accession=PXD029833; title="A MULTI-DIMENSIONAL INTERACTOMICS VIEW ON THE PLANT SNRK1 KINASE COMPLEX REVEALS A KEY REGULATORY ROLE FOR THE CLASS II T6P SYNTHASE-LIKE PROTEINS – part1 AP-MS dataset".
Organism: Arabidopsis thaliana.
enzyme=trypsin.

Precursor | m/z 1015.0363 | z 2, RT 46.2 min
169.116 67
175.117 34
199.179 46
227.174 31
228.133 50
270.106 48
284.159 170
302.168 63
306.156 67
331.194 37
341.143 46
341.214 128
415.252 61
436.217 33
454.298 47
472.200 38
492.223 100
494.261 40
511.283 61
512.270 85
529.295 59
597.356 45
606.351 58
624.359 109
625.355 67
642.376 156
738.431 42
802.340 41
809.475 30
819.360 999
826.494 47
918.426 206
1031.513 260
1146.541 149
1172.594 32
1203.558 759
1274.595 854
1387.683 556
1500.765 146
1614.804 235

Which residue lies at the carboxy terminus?
R (arginine).

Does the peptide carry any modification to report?
The answer is no.

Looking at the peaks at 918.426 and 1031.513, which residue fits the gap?
That is a gap of 113.087, so it matches leucine or isoleucine (L/I) (residue mass 113.084).

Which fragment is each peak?
* 175.117 = y1+ +R
* 306.156 = y2+ +M
* 492.223 = y4+ +GE
* 819.360 = y7+ +PTE
* 918.426 = y8+ +V
* 1031.513 = y9+ +L
* 1146.541 = y10+ +D
* 1203.558 = y11+ +G
* 1274.595 = y12+ +A
* 1387.683 = y13+ +L
* 1500.765 = y14+ +L
* 1614.804 = y15+ +N
* 302.168 = b3+ +STL
* 415.252 = b4+ +L
* 529.295 = b5+ +N
* 642.376 = b6+ +L
* 826.494 = b8+ +LA
* 802.340 = y7-NH3+
* 284.159 = b3-H2O+
* 511.283 = b5-H2O+
* 512.270 = b5-NH3+
* 624.359 = b6-H2O+
* 625.355 = b6-NH3+
* 738.431 = b7-NH3+
* 809.475 = b8-NH3+
* 199.179 = internal LL-CO
* 227.174 = internal LL
* 228.133 = internal LN
* 341.214 = internal LLN
* 454.298 = internal LLNL

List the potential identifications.
STLLNLLAGDLVPTEGEMR
Assignment confidence: 99%
Other candidates: nothing close

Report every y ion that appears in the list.
y1, y2, y4, y7, y8, y9, y10, y11, y12, y13, y14 and y15.

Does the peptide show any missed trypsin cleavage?
No site was missed.

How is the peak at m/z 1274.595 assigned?
Ion y12+ is the peak at m/z 1274.595: the last 12 residues (AGDLVPTEGEMR), charge 1+.

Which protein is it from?
ABC transporter F family member 4 (ABCF4, Q9M1H3), residues 537 to 555.